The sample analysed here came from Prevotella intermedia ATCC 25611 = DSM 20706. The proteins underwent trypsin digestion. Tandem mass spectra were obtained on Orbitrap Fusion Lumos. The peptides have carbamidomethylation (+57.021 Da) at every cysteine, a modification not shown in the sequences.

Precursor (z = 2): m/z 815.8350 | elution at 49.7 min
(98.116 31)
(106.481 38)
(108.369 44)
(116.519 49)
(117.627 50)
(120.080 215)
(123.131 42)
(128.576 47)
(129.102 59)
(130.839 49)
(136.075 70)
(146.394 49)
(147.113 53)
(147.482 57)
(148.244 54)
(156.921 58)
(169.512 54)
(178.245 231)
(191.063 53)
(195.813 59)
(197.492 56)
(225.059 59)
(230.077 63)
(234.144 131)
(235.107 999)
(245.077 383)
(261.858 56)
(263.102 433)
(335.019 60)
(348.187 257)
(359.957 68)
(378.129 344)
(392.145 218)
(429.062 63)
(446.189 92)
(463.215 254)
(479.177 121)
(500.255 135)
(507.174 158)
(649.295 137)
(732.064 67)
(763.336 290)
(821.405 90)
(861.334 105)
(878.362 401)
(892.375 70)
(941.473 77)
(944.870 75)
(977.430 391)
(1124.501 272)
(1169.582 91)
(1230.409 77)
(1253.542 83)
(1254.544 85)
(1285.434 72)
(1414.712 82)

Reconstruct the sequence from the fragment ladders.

Precursor m/z = 815.8350, charge = 2+, neutral mass = 1629.655 Da.

y ions, from the C-terminus, starting at water plus a proton (19.018):
y1 147.113: +128.095 = K
y2 234.144: +87.031 = S
y3 348.187: +114.043 = N
y4 463.215: +115.028 = D
y5 649.295: +186.080 = W
y6 763.336: +114.041 = N
y7 878.362: +115.026 = D
y8 977.430: +99.068 = V
y9 1124.501: +147.071 = F
y10 1253.542: +129.041 = E
From the last y ion up to MH+: 377.12 = residues not identified by this step

Reading from the N-terminal end, the b series starts at a proton (1.007):
b2 263.102: +262.095 = a gap that may be D + F, or M + M (this step gives no order)
b3 378.129: +115.027 = D
b4 507.174: +129.045 = E

That gives [262.095 Da]DEFVDNWDNSK; these steps do not settle the rest.

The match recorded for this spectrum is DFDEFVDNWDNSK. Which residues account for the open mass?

262.095 = DF (calculated 262.095)
Calculated mass 1629.658 Da; observed 1629.655 Da.

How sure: confident, 99%
Matched peaks: 235.11 = a2, 263.10 = b2, 878.36 = y7, 977.43 = y8, 245.08 = DE internal, 378.13 = b3, 763.34 = y6, 1124.50 = y9, 348.19 = y3, 463.22 = y4, 392.15 = FDE internal, 120.08 = imm F, 507.17 = b4, 649.30 = y5, 234.14 = y2, 479.18 = a4, 861.33 = y7-NH3, 446.19 = y4-NH3, 1254.54 = y10 iso1, 1253.54 = y10, 230.08 = DN internal, 129.10 = y1-H2O, 147.11 = y1